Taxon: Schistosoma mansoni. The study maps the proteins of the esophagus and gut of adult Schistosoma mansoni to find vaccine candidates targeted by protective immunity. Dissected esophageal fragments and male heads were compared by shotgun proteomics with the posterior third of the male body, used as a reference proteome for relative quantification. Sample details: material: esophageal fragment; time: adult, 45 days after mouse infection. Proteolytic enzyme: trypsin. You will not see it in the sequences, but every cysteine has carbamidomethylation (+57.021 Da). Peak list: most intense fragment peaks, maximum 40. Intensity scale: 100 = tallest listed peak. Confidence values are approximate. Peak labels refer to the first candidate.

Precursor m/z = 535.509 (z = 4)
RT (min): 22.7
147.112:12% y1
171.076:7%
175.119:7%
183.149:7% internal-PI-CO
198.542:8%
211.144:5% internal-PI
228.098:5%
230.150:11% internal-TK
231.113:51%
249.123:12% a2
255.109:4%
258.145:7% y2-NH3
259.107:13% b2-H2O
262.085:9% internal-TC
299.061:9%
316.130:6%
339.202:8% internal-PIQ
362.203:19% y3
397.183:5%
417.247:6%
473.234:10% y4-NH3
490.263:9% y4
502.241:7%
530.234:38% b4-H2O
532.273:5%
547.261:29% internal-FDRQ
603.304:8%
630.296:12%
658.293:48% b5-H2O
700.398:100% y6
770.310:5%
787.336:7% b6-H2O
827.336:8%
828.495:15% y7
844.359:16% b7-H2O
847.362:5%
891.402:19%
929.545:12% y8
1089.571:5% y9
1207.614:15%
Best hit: EFDRQEGSTCTKPIQSQK [0.90]
Molecular formula: C88H143N27O33S | Theoretical neutral mass: 2138.0062 Da | Intensity explained: 67%